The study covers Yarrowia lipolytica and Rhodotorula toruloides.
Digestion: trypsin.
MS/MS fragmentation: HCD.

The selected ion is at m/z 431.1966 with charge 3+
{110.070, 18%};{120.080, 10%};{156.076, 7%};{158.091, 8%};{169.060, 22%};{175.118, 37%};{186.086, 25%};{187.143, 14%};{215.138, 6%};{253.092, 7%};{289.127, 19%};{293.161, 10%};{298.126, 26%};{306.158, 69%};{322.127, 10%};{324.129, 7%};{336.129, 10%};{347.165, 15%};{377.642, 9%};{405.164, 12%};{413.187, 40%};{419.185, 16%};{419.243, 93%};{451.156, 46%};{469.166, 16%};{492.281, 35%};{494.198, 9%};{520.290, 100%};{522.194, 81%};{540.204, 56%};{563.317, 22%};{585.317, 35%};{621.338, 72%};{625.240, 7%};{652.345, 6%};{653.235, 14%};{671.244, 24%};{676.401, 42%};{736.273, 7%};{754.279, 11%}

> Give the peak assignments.
175.118: y1, 306.158: y2, 419.243: y3, 520.290: y4, 621.338: y5, 469.166: b4, 540.204: b5, 671.244: b6, 336.129: b6^2+, 158.091: y1-NH3, 451.156: b4-H2O, 522.194: b5-H2O, 653.235: b6-H2O, 754.279: b7-H2O, 377.642: b7-H2O^2+, 187.143: int(TL-CO), 215.138: int(TL), 253.092: int(HD), 324.129: int(HDA), 110.070: H immonium

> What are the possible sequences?
ESHDAMTTLMR (0.99)